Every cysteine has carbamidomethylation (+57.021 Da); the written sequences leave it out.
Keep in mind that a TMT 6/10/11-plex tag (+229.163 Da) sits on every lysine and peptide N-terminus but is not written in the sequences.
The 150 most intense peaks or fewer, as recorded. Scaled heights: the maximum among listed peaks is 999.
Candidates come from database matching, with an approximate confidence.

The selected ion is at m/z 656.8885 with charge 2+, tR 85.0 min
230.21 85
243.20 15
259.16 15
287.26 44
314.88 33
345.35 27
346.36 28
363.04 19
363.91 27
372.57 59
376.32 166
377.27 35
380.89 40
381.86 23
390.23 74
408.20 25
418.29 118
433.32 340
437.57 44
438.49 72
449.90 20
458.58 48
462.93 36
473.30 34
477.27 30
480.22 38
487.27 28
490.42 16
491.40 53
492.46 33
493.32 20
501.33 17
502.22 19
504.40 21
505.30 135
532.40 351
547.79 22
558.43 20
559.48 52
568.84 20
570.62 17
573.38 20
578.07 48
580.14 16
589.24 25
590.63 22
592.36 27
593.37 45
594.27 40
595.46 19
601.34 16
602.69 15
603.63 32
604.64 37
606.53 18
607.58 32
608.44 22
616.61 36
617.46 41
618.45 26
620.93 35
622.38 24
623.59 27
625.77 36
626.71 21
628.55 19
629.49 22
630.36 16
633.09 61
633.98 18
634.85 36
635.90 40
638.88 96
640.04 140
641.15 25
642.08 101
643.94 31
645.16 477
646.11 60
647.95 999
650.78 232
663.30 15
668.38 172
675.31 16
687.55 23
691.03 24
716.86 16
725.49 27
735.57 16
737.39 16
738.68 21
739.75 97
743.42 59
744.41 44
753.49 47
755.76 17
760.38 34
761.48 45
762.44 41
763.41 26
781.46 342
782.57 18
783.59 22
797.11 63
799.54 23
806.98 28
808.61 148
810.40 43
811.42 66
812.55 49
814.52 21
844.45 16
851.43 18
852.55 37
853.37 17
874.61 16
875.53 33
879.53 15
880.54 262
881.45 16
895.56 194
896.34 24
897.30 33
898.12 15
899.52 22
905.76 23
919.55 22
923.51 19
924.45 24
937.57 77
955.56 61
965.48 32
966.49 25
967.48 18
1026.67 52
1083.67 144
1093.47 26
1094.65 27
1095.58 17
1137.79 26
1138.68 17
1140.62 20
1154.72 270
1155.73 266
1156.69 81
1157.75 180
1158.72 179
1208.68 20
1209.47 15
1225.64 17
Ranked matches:
1. GMSYIVGK | 99%
Mods: only the fixed ones
Molecular formula: C54[13C]8H103N11[15N]2O15S
Share of listed intensity explained: 39%
Protein: 5'-nucleotidase domain-containing protein 3 (NT5DC3, Q86UY8)
Species: Homo sapiens
Order not shown by the fragments: none
Fragment ions: 376.32 [y1 +K], 433.32 [y2 +G], 532.40 [y3 +V], 808.61 [y5 +YI], 895.56 [y6 +S], 1026.67 [y7 +M], 287.26 [b1 +G], 418.29 [b2 +M], 505.30 [b3 +S], 668.38 [b4 +Y], 781.46 [b5 +I], 880.54 [b6 +V], 937.57 [b7 +G], 487.27 [b3-H2O], 919.55 [b7-H2O], 390.23 [a2], 477.27 [a3], 647.95 [p-H2O(2+)], 377.27 [y1+i], 782.57 [b5+i], 881.45 [b6+i]

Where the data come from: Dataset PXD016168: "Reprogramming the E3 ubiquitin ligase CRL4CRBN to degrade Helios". The sample comes from Homo sapiens. Conditions of this sample: run type: fraction series; strain: Jurkat; material: cells; health: T-cell acute lymphoblastic leukemia cell line; time: 4 hours; tmt channels: vehicle (DMSO) x3, ALV1 1 µM, ALV2 1 µM; fraction: 15. Proteins were proteolysed with trypsin. Instrument and fragmentation method: Orbitrap Fusion Lumos, CID. Fragment tolerance: 0.5 m/z.